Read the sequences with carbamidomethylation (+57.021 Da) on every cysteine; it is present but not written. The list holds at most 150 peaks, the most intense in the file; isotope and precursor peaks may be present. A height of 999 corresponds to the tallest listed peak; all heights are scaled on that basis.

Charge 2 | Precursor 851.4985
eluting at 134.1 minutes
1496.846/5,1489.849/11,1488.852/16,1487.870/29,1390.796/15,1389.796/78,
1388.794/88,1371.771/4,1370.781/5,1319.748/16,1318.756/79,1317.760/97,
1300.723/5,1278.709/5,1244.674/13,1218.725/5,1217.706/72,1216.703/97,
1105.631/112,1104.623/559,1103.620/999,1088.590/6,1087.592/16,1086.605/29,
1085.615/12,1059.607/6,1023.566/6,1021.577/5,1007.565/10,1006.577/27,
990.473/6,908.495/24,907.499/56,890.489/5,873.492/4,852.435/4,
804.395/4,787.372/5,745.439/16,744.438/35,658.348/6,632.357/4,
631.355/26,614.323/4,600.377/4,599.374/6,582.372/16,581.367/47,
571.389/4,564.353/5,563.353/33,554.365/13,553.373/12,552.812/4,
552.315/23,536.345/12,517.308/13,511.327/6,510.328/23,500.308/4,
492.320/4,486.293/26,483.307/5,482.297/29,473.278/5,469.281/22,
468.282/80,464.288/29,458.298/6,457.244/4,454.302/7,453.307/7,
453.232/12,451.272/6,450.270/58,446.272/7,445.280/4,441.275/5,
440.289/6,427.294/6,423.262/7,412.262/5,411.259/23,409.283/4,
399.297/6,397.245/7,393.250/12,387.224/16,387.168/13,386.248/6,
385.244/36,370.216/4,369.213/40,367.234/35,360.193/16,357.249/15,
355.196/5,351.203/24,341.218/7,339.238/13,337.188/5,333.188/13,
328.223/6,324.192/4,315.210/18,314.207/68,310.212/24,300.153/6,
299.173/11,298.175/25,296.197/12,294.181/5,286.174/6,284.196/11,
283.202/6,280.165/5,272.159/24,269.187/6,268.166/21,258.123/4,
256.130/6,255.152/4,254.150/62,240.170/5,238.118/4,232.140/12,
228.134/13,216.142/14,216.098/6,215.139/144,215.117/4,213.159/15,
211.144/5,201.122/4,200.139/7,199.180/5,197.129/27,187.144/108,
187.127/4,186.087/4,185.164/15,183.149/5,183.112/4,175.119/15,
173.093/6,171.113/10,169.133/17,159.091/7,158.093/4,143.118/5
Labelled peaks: {"175.119": "y1", "232.140": "y2", "333.188": "y3", "446.272": "y4", "517.308": "y5", "631.355": "y6", "744.438": "y7", "907.499": "y8", "1006.577": "y9", "1103.620": "y10", "552.315": "y10++", "1216.703": "y11", "1317.760": "y12", "1388.794": "y13", "1487.870": "y14", "215.139": "b2", "314.207": "b3", "385.244": "b4", "486.293": "b5", "599.374": "b6", "158.093": "y1-NH3", "215.117": "y2-NH3", "614.323": "y6-NH3", "1085.615": "y10-H2O", "1086.605": "y10-NH3", "1300.723": "y12-NH3", "1370.781": "y13-H2O", "197.129": "b2-H2O", "296.197": "b3-H2O", "367.234": "b4-H2O", "468.282": "b5-H2O", "581.367": "b6-H2O", "187.144": "a2", "357.249": "a4", "458.298": "a5", "143.118": "int VA-CO", "171.113": "int VA", "173.093": "int AT", "183.149": "int LP-CO", "185.164": "int LV-CO", "186.087": "int NA", "200.139": "int LN-CO", "211.144": "int LP", "213.159": "int LV", "228.134": "int LN", "254.150": "int VAT-H2O", "268.166": "int ATL-H2O", "272.159": "int VAT", "284.196": "int LVA", "286.174": "int ATL", "299.173": "int LNA", "310.212": "int LPV", "360.193": "int PVY", "411.259": "int TLPV", "473.278": "int LPVY", "216.142": "b2 13C", "255.152": "int VAT-H2O 13C", "315.210": "b3 13C", "386.248": "b4 13C", "412.262": "int TLPV 13C", "552.812": "y10++ 13C", "582.372": "b6-H2O 13C", "600.377": "b6 13C", "632.357": "y6 13C", "745.439": "y7 13C", "908.495": "y8 13C", "1104.623": "y10 13C", "1105.631": "y10 13C2", "1217.706": "y11 13C", "1318.756": "y12 13C", "1319.748": "y12 13C2", "1389.796": "y13 13C", "1390.796": "y13 13C2"}
Leading candidate: TLVATLPVYLNALTGR - 99%
PTMs: none
Elemental formula: C78H132N20O22
Calculated mass: 1700.9825 Da
Mass error: -0.0 ppm
Bonds covered: 14 of 15
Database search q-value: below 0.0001
Source protein: Protein translocase subunit SecA (secA, Q6MR29)
Taxon: Bdellovibrio bacteriovorus
Neutral mass: 1700.982 Da
Order not shown by the fragments: T1-L2

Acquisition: Sample details: organism: Bdellovibrio bacteriovorus; material: cells; extract: whole cell extract; method: Q Exactive, HCD, 120 min gradient. Protease: trypsin. Fragmented using HCD.